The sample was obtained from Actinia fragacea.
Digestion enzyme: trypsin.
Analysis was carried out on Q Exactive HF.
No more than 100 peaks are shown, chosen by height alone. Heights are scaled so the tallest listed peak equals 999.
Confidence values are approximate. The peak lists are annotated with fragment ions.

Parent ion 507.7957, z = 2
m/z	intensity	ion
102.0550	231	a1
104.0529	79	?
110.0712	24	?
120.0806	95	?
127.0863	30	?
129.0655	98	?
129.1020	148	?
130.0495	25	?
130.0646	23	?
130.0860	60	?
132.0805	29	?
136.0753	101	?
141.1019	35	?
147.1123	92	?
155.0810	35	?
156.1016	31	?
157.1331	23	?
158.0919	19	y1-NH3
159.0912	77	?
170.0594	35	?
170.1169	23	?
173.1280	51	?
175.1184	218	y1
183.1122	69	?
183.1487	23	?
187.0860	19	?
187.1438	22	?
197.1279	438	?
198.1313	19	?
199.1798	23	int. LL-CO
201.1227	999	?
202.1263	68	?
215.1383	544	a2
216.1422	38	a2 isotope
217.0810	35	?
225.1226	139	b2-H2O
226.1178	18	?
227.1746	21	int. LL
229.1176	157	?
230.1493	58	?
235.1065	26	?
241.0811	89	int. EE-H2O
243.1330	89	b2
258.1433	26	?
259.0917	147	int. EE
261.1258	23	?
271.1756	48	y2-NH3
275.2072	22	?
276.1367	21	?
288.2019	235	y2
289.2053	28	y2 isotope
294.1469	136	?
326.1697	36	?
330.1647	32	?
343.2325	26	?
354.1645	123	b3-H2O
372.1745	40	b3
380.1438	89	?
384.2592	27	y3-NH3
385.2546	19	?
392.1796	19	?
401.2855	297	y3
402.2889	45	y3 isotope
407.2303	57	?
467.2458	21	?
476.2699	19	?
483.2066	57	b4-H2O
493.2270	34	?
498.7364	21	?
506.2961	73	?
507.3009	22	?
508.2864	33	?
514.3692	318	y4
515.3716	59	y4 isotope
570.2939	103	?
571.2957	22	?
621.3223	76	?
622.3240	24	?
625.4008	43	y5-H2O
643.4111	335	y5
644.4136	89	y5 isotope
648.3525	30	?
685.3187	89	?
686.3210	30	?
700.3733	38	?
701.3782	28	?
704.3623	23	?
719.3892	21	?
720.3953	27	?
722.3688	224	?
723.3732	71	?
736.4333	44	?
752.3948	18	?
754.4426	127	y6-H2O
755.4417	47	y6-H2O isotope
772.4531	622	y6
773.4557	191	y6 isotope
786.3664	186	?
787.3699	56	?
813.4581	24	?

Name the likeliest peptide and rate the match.
  EIEELLLR - secure, 99%